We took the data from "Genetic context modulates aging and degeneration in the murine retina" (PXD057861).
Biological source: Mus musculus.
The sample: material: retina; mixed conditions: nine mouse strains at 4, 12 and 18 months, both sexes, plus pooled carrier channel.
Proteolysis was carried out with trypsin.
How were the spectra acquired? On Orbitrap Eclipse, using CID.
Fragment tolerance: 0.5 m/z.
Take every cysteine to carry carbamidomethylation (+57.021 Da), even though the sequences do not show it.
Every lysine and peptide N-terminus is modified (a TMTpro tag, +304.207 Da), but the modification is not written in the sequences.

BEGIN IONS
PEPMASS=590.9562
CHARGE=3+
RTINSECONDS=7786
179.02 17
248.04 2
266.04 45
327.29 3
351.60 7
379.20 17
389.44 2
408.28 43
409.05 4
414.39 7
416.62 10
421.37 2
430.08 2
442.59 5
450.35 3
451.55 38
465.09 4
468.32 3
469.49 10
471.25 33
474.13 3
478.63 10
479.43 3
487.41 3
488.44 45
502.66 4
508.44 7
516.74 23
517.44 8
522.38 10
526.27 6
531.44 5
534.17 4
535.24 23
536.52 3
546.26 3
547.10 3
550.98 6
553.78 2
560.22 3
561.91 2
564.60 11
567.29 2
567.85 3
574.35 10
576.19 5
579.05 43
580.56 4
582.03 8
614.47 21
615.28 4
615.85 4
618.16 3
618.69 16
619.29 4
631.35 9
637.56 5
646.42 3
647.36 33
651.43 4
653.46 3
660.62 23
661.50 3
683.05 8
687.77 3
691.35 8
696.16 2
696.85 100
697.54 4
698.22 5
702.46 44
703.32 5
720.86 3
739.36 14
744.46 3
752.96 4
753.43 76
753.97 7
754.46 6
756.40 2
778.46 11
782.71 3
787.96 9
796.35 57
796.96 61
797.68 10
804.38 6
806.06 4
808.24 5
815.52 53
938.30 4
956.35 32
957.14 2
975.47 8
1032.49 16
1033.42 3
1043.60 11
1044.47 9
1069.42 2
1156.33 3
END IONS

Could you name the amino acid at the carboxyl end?
Cysteine (C).

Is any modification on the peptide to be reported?
No modifications to list.

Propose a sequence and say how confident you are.
#1 YYALCGFGGVLSC (confident)

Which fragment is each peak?
b10++ 696.85
b11++ 753.43
b12++ 796.96
y8+ 796.35
b4+ 815.52
y2+ 266.04
b5++ 488.44
b3+ 702.46
b4++ 408.28
b9++ 647.36
y9+ 956.35
y5+ 535.24
b6++ 516.74
y3+ 379.20
y1+ 179.02
b8++ 618.69
b6+ 1032.49
y7+ 739.36
b2+ 631.35
b12-H2O++ 787.96
b5+ 975.47
b3+ M+1 703.32
b6+ M+1 1033.42
b1+ 468.32
y2-H2O+ 248.04
y10+ 1069.42

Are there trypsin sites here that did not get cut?
It has none.